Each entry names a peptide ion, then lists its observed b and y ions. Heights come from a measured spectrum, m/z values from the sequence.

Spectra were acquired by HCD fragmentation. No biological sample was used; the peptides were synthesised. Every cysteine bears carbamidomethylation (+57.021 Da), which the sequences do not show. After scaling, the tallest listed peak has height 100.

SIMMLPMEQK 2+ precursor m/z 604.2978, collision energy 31
147.113; 22 "y1"
201.123; 47 "b2"
275.171; 9 "y2"
332.164; 29 "b3"
404.214; 3 "y3"
463.204; 6 "b4"
535.254; 3 "y4"
632.307; 100 "y5"
673.341; 3 "b6"
745.391; 38 "y6"
876.432; 30 "y7"
1007.472; 46 "y8"

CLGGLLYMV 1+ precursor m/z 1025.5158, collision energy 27
274.122; 15 "b2"
388.165; 23 "b4"
501.249; 100 "b5"
614.333; 96 "b6"
777.396; 82 "b7"
908.437; 49 "b8"

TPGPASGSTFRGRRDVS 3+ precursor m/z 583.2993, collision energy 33
199.108; 16 "b2"
256.129; 8 "b3"
476.246; 2 "y4"
496.773; 1 "y8^2+"
530.265; 1 "b11^2+"
619.323; 9 "y11^2+"
636.826; 1 "b13^2+"
662.839; 19 "y12^2+"
689.369; 5 "y6"
698.358; 18 "y13^2+"
746.884; 39 "y14^2+"
775.395; 100 "y15^2+"
823.922; 11 "y16^2+"

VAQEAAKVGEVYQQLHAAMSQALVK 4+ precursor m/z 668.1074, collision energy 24
147.113; 7 "y1"
171.113; 43 "b2"
299.171; 21 "b3"
428.214; 7 "b4"
492.261; 5 "b10^2+"
528.287; 7 "y10^2+"
529.949; 8 "y14^3+"
562.971; 5 "y15^3+"
648.858; 8 "y12^2+"
698.383; 11 "b7"
712.888; 17 "y13^2+"
724.393; 19 "y20^3+"
748.072; 54 "y21^3+"
791.086; 78 "y22^3+"
794.419; 33 "y14^2+"
808.750; 6 "b23^3+"
833.772; 100 "y23^3+"
843.953; 13 "y15^2+"
857.451; 59 "y24^3+"
936.985; 17 "y17^2+"
983.516; 7 "b10"
986.520; 8 "y18^2+"

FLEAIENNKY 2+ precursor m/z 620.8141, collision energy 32
182.081; 19 "y1"
261.160; 100 "b2"
310.176; 7 "y2"
390.202; 12 "b3"
424.219; 4 "y3"
461.239; 5 "b4"
538.262; 9 "y4"
667.305; 18 "y5"
780.389; 14 "y6"
817.409; 3 "b7"
851.426; 21 "y7"
980.468; 41 "y8"
1093.552; 5 "y9"

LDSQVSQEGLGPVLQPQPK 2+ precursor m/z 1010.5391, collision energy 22
229.118; 4 "b2"
244.166; 39 "y2"
444.209; 13 "b4"
469.277; 100 "y4"
543.277; 39 "b5"
597.336; 33 "y5"
630.309; 7 "b6"
710.420; 24 "y6"
758.368; 11 "b7"
887.411; 27 "b8"
906.541; 34 "y8"
944.432; 15 "b9"
963.562; 85 "y9"
1057.516; 37 "b10"
1076.646; 7 "y10"
1114.537; 16 "b11"
1133.668; 33 "y11"
1262.710; 15 "y12"
1310.659; 5 "b13"
1390.769; 6 "y13"
1423.743; 8 "b14"
1477.801; 20 "y14"
1551.801; 8 "b15"

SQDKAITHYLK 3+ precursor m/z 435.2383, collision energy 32
147.113; 100 "y1"
216.098; 66 "b2"
260.197; 36 "y2"
280.663; 26 "y4^2+"
331.125; 16 "b3"
331.187; 17 "y5^2+"
387.729; 8 "y6^2+"
423.260; 82 "y3"
441.227; 27 "b8^2+"
459.220; 14 "b4"
487.295; 22 "y8^2+"
522.759; 11 "b9^2+"
530.257; 46 "b5"
544.809; 31 "y9^2+"
560.319; 54 "y4"
643.341; 27 "b6"
661.367; 79 "y5"
744.389; 22 "b7"
774.451; 34 "y6"
845.488; 53 "y7"
881.448; 13 "b8"